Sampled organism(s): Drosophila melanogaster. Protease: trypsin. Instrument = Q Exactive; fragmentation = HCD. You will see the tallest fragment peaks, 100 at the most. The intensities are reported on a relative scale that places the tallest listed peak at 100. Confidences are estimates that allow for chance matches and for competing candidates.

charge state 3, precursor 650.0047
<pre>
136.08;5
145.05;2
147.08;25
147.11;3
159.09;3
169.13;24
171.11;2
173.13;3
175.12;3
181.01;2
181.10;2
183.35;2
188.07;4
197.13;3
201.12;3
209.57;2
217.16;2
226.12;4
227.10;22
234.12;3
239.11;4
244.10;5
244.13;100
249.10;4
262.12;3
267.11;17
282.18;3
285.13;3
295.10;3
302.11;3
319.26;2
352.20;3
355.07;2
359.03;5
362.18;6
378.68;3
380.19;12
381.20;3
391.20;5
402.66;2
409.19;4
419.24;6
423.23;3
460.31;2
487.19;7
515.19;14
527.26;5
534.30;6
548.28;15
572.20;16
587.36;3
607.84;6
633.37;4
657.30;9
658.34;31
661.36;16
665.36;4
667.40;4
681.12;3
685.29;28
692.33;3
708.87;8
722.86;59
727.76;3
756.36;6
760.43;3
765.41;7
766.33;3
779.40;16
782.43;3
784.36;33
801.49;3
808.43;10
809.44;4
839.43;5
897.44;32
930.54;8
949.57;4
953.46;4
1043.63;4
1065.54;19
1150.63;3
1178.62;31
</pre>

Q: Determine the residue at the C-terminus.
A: It is glutamine (Q).

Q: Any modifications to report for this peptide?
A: Modifications to report: none.

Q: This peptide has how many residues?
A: 17 residues in total.

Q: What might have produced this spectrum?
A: DDFHGLVLPAIHEIFPQ
Certainty: 99%
Not ruled out: none found

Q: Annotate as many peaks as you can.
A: 147.08 (y1) | 171.11 (int GL) | 226.12 (y2-H2O) | 227.10 (y2-NH3) | 239.11 (int HE-CO) | 244.13 (y2) | 249.10 (b4-H2O++) | 267.11 (int HE) | 282.18 (int LPA) | 285.13 (int FH) | 362.18 (int IHE-H2O) | 380.19 (int IHE) | 391.20 (y3) | 419.24 (int PAIH) | 487.19 (a4) | 515.19 (b4) | 527.26 (int HEIF) | 548.28 (int PAIHE) | 572.20 (b5) | 657.30 (a6) | 658.34 (b12++) | 661.36 (int PAIHEI) | 685.29 (b6) | 722.86 (b13++) | 756.36 (a7) | 779.40 (b14++) | 784.36 (b7) | 897.44 (b8) | 1065.54 (b10) | 1178.62 (b11)

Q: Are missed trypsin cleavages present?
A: No missed cleavages.